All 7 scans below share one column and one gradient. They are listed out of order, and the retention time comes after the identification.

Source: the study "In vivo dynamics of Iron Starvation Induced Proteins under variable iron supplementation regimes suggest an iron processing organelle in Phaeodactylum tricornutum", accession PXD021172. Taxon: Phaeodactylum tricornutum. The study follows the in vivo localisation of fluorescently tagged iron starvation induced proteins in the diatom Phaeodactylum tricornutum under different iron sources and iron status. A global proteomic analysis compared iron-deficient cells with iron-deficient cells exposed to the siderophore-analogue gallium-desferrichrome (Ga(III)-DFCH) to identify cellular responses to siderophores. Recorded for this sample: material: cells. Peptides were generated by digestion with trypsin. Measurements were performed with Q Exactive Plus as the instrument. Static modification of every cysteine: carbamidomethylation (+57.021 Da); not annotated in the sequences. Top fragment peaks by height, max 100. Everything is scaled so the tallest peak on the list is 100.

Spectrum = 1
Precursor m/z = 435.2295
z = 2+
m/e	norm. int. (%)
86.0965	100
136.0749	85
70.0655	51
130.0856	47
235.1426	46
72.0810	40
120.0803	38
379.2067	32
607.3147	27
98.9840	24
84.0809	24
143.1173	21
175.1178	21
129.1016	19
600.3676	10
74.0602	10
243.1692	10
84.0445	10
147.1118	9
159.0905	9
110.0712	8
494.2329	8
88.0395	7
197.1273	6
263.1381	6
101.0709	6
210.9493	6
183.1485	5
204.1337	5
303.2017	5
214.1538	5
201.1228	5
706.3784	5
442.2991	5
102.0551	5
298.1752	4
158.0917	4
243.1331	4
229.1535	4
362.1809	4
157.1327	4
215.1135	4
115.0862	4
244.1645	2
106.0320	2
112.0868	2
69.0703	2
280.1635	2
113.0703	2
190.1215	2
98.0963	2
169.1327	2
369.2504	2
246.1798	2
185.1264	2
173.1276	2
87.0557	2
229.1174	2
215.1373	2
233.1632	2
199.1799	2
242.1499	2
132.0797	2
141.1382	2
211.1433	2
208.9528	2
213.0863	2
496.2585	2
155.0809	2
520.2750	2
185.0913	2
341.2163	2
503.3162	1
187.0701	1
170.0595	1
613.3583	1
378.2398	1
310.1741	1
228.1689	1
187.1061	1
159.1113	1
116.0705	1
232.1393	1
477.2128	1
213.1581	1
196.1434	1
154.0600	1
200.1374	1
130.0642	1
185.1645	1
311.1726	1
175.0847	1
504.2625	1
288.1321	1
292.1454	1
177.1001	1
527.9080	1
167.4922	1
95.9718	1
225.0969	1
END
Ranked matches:
1. YVLDFGR	99%
Fragment matches: 175.12 (y1+); 232.14 (y2+); 379.21 (y3+); 494.23 (y4+); 607.31 (y5+); 706.38 (y6+); 263.14 (b2+); 158.09 (y1-NH3+); 215.11 (y2-NH3+); 362.18 (y3-NH3+); 235.14 (a2+); 185.16 (int VL-CO); 201.12 (int LD-CO); 213.16 (int VL); 229.12 (int LD); 72.08 (imm V); 86.10 (imm L/I); 88.04 (imm D); 112.09 (imm R-NH3); 120.08 (imm F); 136.07 (imm Y)
Retention time: 46.0 min

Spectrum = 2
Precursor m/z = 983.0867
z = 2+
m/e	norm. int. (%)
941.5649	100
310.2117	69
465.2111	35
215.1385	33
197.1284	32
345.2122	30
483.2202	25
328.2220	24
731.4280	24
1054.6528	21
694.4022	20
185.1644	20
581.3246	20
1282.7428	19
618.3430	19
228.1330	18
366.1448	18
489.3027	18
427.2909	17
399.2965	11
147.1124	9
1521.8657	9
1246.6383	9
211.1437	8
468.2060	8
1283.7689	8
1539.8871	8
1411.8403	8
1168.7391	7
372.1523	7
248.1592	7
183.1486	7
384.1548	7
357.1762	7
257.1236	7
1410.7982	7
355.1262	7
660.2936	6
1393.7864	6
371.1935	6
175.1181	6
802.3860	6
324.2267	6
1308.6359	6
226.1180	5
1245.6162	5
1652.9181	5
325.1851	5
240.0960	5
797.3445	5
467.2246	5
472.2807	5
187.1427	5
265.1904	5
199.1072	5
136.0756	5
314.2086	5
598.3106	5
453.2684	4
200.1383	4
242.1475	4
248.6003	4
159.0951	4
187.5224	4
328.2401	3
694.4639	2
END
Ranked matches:
1. ITLVQQDLLPILEQITK	99%
Fragment matches: 147.11 (y1+); 248.16 (y2+); 489.30 (y4+); 618.34 (y5+); 731.43 (y6+); 941.56 (y8+); 1054.65 (y9+); 215.14 (b2+); 328.22 (b3+); 427.29 (b4+); 472.28 (y4-NH3+); 1393.79 (y12-NH3+); 197.13 (b2-H2O+); 310.21 (b3-H2O+); 187.14 (a2+); 399.30 (a4+); 183.15 (int LP-CO); 200.14 (int VQ-CO); 211.14 (int LP); 228.13 (int VQ); 242.15 (int QI); 257.12 (int QQ); 314.21 (int TLV); 324.23 (int LLP); 357.18 (int QDL); 371.19 (int LEQ); 372.15 (int QQD); 453.27 (int PILE); 581.32 (int PILEQ)
Retention time: 89.6 min

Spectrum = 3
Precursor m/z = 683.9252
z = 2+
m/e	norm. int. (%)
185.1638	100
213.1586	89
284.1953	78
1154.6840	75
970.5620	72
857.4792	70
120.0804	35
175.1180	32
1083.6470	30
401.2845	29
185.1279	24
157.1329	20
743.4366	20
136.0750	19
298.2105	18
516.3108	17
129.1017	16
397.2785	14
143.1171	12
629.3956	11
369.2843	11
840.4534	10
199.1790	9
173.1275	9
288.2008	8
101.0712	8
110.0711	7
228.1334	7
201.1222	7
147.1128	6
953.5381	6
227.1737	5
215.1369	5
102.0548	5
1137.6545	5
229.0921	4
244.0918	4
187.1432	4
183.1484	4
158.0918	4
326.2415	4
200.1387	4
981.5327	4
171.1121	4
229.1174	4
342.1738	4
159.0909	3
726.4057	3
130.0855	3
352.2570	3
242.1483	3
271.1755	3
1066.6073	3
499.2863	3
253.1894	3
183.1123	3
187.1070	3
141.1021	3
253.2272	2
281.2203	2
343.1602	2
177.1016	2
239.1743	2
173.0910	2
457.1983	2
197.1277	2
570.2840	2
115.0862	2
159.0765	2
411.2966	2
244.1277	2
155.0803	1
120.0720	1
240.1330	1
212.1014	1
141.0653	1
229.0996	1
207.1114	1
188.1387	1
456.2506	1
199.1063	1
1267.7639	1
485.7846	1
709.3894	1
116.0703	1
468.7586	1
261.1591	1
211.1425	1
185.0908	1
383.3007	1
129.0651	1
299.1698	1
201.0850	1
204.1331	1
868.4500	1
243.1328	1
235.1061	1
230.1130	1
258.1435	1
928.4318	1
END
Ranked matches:
1. VIALLNNIDLLR	99%
Fragment matches: 175.12 (y1+); 288.20 (y2+); 401.28 (y3+); 516.31 (y4+); 629.40 (y5+); 743.44 (y6+); 857.48 (y7+); 970.56 (y8+); 485.78 (y8++); 1083.65 (y9+); 1154.68 (y10+); 1267.76 (y11+); 213.16 (b2+); 284.20 (b3+); 397.28 (b4+); 158.09 (y1-NH3+); 271.18 (y2-NH3+); 499.29 (y4-NH3+); 726.41 (y6-NH3+); 840.45 (y7-NH3+); 953.54 (y8-NH3+); 1137.65 (y10-NH3+); 185.16 (a2+); 369.28 (a4+); 157.13 (int IA-CO); 185.13 (int IA); 199.18 (int LL-CO); 200.14 (int LN-CO); 201.12 (int ID-CO); 227.17 (int LL); 228.13 (int LN); 229.09 (int NN); 229.12 (int ID); 298.21 (int IAL); 342.17 (int LNN); 343.16 (int NID); 411.30 (int IALL); 457.20 (int NNID)
Retention time: 73.1 min

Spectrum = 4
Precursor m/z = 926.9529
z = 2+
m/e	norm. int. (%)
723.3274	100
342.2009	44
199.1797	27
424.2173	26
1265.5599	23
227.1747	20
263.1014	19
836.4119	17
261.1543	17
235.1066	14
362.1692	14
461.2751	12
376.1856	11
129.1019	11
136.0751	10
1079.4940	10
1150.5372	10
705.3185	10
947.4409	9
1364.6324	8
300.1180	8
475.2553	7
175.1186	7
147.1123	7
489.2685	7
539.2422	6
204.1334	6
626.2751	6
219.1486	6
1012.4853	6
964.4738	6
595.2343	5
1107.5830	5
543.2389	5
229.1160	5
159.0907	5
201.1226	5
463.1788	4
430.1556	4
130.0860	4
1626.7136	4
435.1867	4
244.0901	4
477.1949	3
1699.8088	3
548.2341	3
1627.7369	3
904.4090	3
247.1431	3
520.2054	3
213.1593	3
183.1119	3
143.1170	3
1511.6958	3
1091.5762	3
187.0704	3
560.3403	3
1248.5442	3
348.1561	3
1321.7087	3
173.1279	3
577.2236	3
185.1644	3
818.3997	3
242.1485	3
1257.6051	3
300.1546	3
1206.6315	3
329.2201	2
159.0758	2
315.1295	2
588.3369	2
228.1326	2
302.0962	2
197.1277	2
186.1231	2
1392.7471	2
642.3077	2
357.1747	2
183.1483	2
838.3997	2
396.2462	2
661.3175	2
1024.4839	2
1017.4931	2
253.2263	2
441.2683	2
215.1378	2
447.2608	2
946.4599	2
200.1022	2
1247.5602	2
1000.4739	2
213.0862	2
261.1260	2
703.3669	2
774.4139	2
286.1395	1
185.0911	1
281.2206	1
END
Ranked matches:
1. LLDFVDADQLPSDYGGK	99%
Fragment matches: 147.11 (y1+); 204.13 (y2+); 261.15 (y3+); 424.22 (y4+); 539.24 (y5+); 626.28 (y6+); 723.33 (y7+); 836.41 (y8+); 964.47 (y9+); 1079.49 (y10+); 1150.54 (y11+); 1265.56 (y12+); 1364.63 (y13+); 1511.70 (y14+); 1626.71 (y15+); 227.17 (b2+); 342.20 (b3+); 489.27 (b4+); 588.34 (b5+); 703.37 (b6+); 1017.49 (b9+); 129.10 (y1-H2O+); 130.09 (y1-NH3+); 186.12 (y2-H2O+); 705.32 (y7-H2O+); 818.40 (y8-H2O+); 946.46 (y9-H2O+); 947.44 (y9-NH3+); 1247.56 (y12-H2O+); 1248.54 (y12-NH3+); 199.18 (a2+); 461.28 (a4+); 560.34 (a5+); 159.08 (int DA-CO); 185.09 (int PS); 187.07 (int DA); 201.12 (int LD-CO); 219.15 (int FV-CO); 229.12 (int LD); 235.11 (int DF-CO); 242.15 (int QL); 244.09 (int DQ); 247.14 (int FV); 263.10 (int DF); 286.14 (int VDA); 300.12 (int PSD); 302.10 (int DAD); 315.13 (int ADQ); 357.17 (int DQL); 362.17 (int DFV); 376.19 (int LDF); 430.16 (int DADQ); 463.18 (int PSDY); 475.26 (int LDFV); 477.19 (int DFVD); 520.21 (int PSDYG); 577.22 (int PSDYGG); 136.08 (imm Y)
Retention time: 65.2 min

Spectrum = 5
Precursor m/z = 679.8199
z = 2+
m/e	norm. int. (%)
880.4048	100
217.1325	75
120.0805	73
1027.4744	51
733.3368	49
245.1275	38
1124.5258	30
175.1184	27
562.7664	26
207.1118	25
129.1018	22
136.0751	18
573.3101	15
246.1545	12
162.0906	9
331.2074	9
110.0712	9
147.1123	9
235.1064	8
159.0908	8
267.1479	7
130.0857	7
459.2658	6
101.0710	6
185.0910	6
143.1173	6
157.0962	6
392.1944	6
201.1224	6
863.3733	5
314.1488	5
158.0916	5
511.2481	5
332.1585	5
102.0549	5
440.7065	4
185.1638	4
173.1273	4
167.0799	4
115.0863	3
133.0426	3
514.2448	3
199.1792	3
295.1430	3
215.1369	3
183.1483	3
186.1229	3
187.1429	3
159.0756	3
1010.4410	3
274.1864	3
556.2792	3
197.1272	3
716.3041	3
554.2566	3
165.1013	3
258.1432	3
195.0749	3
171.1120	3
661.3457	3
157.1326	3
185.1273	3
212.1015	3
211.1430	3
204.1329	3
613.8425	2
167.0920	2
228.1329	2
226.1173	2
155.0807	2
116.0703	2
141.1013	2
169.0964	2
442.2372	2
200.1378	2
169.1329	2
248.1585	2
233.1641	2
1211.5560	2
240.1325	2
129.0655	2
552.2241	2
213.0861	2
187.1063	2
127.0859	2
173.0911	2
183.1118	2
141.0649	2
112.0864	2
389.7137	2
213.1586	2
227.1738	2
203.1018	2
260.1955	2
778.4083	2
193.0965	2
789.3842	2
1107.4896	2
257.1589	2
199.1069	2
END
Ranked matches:
1. FSPFFCNQGVR	99%
Fragment matches: 175.12 (y1+); 274.19 (y2+); 331.21 (y3+); 459.27 (y4+); 573.31 (y5+); 733.34 (y6+); 880.40 (y7+); 440.71 (y7++); 1027.47 (y8+); 514.24 (y8++); 1124.53 (y9+); 562.77 (y9++); 1211.56 (y10+); 235.11 (b2+); 332.16 (b3+); 158.09 (y1-NH3+); 257.16 (y2-NH3+); 442.24 (y4-NH3+); 556.28 (y5-NH3+); 863.37 (y7-NH3+); 1010.44 (y8-NH3+); 1107.49 (y9-NH3+); 554.26 (y9-NH3++); 314.15 (b3-H2O+); 207.11 (a2+); 129.10 (int GV-CO); 157.10 (int GV); 167.08 (int SP-H2O); 185.09 (int SP); 217.13 (int PF-CO); 245.13 (int PF); 267.15 (int FF-CO); 295.14 (int FF); 392.19 (int PFF); 552.22 (int PFFC); 101.07 (imm Q); 112.09 (imm R-NH3); 120.08 (imm F); 133.04 (imm C(cam))
Retention time: 49.4 min

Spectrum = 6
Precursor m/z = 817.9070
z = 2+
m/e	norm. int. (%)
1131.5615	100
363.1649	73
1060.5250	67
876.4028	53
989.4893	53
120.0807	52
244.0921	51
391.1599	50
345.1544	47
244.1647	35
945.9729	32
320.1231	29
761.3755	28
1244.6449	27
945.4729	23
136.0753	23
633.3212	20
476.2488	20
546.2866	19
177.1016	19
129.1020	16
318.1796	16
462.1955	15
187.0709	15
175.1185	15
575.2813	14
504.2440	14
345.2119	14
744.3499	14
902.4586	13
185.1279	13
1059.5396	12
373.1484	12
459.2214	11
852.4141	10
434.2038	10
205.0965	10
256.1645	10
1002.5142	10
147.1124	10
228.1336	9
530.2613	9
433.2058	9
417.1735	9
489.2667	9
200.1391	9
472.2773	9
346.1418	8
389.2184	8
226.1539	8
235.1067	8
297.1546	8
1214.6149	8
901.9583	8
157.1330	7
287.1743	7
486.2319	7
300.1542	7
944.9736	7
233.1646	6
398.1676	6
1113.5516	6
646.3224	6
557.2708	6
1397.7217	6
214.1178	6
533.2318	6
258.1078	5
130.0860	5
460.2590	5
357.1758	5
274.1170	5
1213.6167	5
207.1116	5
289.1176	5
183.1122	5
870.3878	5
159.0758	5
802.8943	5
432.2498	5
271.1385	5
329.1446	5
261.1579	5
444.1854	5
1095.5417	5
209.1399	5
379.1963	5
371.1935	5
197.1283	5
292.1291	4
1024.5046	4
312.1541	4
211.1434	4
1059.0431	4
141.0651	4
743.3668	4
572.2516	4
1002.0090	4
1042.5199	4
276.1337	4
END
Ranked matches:
1. ADGFIAALDQSGGSTPK	99%
Fragment matches: 147.11 (y1+); 244.16 (y2+); 345.21 (y3+); 489.27 (y5+); 546.29 (y6+); 633.32 (y7+); 761.38 (y8+); 876.40 (y9+); 989.49 (y10+); 1060.53 (y11+); 1131.56 (y12+); 1244.64 (y13+); 187.07 (b2+); 244.09 (b3+); 391.16 (b4+); 504.24 (b5+); 575.28 (b6+); 646.32 (b7+); 129.10 (y1-H2O+); 130.09 (y1-NH3+); 226.15 (y2-H2O+); 743.37 (y8-H2O+); 744.35 (y8-NH3+); 1042.52 (y11-H2O+); 1113.55 (y12-H2O+); 373.15 (b4-H2O+); 486.23 (b5-H2O+); 557.27 (b6-H2O+); 159.08 (a2+); 363.16 (a4+); 476.25 (a5+); 157.13 (int IA-CO); 177.10 (int GF-CO); 185.13 (int IA); 205.10 (int GF); 233.16 (int FI-CO); 256.16 (int IAA); 261.16 (int FI); 300.15 (int ALD); 318.18 (int GFI); 320.12 (int DGF); 357.18 (int LDQ); 371.19 (int AALD); 389.22 (int GFIA); 433.21 (int DGFI); 120.08 (imm F)
Retention time: 50.4 min

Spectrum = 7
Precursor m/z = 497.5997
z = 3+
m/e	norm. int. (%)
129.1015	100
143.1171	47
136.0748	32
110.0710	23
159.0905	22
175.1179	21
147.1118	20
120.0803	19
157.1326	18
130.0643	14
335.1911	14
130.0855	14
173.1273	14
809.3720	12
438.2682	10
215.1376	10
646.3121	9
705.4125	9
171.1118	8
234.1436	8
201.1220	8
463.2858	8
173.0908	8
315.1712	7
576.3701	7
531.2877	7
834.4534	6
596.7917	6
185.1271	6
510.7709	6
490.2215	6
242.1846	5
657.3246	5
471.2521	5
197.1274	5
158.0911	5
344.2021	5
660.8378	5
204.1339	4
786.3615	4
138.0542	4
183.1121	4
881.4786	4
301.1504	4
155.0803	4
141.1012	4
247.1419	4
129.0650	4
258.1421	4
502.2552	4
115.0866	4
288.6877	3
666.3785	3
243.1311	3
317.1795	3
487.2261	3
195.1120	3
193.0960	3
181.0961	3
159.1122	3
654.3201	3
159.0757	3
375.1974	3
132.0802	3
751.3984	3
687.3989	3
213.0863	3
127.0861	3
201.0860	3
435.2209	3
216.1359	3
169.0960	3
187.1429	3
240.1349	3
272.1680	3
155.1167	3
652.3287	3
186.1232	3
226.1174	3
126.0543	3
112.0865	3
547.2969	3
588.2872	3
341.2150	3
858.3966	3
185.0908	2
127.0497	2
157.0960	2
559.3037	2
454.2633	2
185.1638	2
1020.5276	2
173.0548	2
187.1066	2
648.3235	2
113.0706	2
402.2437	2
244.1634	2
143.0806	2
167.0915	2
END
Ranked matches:
1. GLKGDWEELKTSK	99%
Fragment matches: 147.11 (y1+); 234.14 (y2+); 335.19 (y3+); 463.29 (y4+); 576.37 (y5+); 288.69 (y5++); 705.41 (y6+); 834.45 (y7+); 1020.53 (y8+); 510.77 (y8++); 596.79 (y10++); 660.84 (y11++); 171.11 (b2+); 471.25 (b5+); 657.32 (b6+); 786.36 (b7+); 129.10 (y1-H2O+); 130.09 (y1-NH3+); 216.14 (y2-H2O+); 317.18 (y3-H2O+); 687.40 (y6-H2O+); 344.20 (y6-H2O++); 502.26 (y8-NH3++); 588.29 (y10-NH3++); 652.33 (y11-NH3++); 141.10 (b3-H2O++); 143.12 (a2+); 301.15 (int KGD); 487.23 (int KGDW); 159.09 (imm W)
Retention time: 25.7 min